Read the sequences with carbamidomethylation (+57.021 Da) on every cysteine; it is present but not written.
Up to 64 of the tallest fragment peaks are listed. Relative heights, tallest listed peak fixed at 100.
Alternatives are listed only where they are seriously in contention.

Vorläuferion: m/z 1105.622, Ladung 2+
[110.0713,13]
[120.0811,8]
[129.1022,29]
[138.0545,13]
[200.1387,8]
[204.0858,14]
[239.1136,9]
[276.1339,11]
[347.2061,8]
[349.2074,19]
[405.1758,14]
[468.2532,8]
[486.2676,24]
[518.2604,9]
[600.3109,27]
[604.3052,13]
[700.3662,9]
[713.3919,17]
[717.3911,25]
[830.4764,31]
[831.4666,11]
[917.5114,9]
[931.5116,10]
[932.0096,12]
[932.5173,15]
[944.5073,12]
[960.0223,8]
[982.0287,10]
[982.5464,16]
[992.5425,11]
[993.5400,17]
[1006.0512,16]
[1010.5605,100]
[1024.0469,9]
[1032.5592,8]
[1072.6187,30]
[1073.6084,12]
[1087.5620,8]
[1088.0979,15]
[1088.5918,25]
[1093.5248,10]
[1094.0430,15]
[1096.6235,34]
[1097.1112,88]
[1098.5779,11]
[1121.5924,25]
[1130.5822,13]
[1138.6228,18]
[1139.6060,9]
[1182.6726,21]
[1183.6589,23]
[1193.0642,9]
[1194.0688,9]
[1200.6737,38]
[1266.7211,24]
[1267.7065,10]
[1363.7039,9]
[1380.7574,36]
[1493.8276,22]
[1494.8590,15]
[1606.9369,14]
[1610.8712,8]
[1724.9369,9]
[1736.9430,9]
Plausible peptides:
* AKFQELLNKQPSLLNHTTK	0.99
PTMs: none
Explained intensity: 78%
Bonds covered: 14 of 18
Taxon: Homo sapiens
Precursor neutral mass: 2209.229 Da
Order not fixed by the main ion series: A1-K2, Q4-E5, P11-L13
Ion assignments: y3 (349.2074) | y4 (486.2676) | y5 (600.3109) | y6 (713.3919) | y9 (1010.5605) | y10 (1138.6228) | y11 (1266.7211) | y12 (1380.7574) | y13 (1493.8276) | y14 (1606.9369) | y16^2 (932.5173) | y17^2 (1006.0512) | b2 (200.1387) | b3 (347.2061) | b5 (604.3052) | b6 (717.3911) | b7 (830.4764) | b8 (944.5073) | b9 (1072.6187) | b10 (1200.6737) | b15 (1724.9369) | b16^2 (931.5116) | b17^2 (982.0287) | b18^2 (1032.5592) | y1-18 (129.1022) | y4-18 (468.2532) | y9-18 (992.5425) | y9-17 (993.5400) | y10-17 (1121.5924) | b6-17 (700.3662) | b10-18 (1182.6726) | b10-17 (1183.6589) | b18-17^2 (1024.0469) | prec-18^2 (1096.6235) | prec-17^2 (1097.1112) | internal HT (239.1136) | internal FQ (276.1339) | internal FQE (405.1758) | internal FQEL (518.2604) | immonium H (110.0713) | immonium F (120.0811) | b16^2 M+1 (932.0096)

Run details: The sample material stems from Homo sapiens. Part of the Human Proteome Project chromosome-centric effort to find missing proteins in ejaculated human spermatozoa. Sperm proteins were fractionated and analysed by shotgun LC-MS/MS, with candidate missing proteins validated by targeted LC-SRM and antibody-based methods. The sample: material: ejaculated spermatozoa. Proteolysis: trypsin. Peptide fragmentation: HCD.